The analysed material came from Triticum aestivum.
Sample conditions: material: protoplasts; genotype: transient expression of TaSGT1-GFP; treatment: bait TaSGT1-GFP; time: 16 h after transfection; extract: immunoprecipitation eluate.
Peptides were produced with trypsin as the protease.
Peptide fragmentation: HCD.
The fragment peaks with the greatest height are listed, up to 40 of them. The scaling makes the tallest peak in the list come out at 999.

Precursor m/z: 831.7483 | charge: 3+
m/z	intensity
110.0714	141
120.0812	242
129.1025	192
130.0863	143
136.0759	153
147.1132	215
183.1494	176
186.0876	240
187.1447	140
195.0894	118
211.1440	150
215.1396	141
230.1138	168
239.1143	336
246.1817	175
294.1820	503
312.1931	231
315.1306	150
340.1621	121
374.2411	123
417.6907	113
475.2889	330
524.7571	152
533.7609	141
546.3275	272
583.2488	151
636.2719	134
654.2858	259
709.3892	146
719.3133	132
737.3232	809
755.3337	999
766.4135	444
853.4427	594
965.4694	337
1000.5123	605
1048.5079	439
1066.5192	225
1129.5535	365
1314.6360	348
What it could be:
1. THTQDATPLTLGQEFSGYATQVK (99%)
Modifications: none; Elemental formula: C109H169N29O38; Theoretical neutral mass: 2492.2183 Da; Precursor error: +1.9 ppm; Cleavages seen: 18 of 22; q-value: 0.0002; Precursor neutral mass: 2492.223 Da; Residues whose order the peaks leave open: T1-H2, Q4-D5, P8-L9, G12-Q13
Interpreted peaks: 110.0714 = imm(H) | 120.0812 = imm(F) | 129.1025 = y1-H2O | 130.0863 = y1-NH3 | 136.0759 = imm(Y) | 147.1132 = y1 | 183.1494 = internal PL-CO | 186.0876 = internal GQ | 187.1447 = internal LT-CO | 211.1440 = internal PL | 215.1396 = internal LT | 230.1138 = internal TQ | 239.1143 = b2 | 246.1817 = y2 | 294.1820 = internal TPL-H2O | 312.1931 = internal TPL | 315.1306 = internal QDA | 340.1621 = b3 | 374.2411 = y3 | 417.6907 = b8-H2O²⁺ | 475.2889 = y4 | 524.7571 = b10-H2O²⁺ | 533.7609 = b10²⁺ | 546.3275 = y5 | 583.2488 = b5 | 636.2719 = b6-H2O | 654.2858 = b6 | 709.3892 = y6 | 737.3232 = b7-H2O | 755.3337 = b7 | 766.4135 = y7 | 853.4427 = y8 | 965.4694 = b9 | 1000.5123 = y9 | 1048.5079 = b10-H2O | 1066.5192 = b10 | 1129.5535 = y10 | 1314.6360 = y12